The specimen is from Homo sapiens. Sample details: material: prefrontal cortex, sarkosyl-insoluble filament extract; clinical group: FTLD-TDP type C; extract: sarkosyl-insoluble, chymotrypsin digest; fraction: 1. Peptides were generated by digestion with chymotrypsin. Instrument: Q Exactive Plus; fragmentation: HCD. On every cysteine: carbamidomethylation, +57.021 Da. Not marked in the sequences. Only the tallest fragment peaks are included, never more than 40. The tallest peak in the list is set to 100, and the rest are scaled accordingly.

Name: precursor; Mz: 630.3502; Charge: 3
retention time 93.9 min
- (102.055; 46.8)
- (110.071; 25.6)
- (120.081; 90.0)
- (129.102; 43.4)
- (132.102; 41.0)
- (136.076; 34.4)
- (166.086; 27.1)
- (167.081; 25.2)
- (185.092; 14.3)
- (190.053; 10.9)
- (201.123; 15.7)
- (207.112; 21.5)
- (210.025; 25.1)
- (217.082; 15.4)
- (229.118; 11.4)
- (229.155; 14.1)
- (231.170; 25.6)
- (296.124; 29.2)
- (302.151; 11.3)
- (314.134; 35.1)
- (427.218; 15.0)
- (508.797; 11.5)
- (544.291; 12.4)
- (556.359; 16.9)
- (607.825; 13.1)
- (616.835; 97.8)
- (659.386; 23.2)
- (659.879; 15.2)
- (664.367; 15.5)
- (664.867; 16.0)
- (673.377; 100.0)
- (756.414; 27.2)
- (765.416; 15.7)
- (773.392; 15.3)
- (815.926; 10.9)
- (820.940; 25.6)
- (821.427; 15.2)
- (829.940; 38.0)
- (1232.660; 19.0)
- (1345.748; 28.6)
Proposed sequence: TGRKIPSYITDLPSEVL - 0.90
Elemental formula: C85H141N21O27
Theoretical neutral mass: 1888.0306 Da
Precursor error: -1.0 ppm
Intensity explained: 68%
Species: Homo sapiens
Residues the ladder does not order: T1-I5, P6-I9, T10-D11, P13-S14
Ion assignments: {"y1": 132.102, "y2": 231.170, "b5": 556.359, "b9++": 508.797, "b11": 1232.660, "b11++": 616.835, "b12": 1345.748, "b12++": 673.377, "b14++": 765.416, "b15++": 829.940, "b11-H2O++": 607.825, "b12-H2O++": 664.367, "b12-NH3++": 664.867, "b14-H2O++": 756.414, "b15-H2O++": 820.940, "b15-NH3++": 821.427, "int PS-H2O": 167.081, "int PS": 185.092, "int DL-CO": 201.123, "int TD": 217.082, "int DL": 229.118, "int PSE-H2O": 296.124, "int PSE": 314.134, "int TDLP": 427.218, "Imm-E": 102.055, "Imm-Y": 136.076}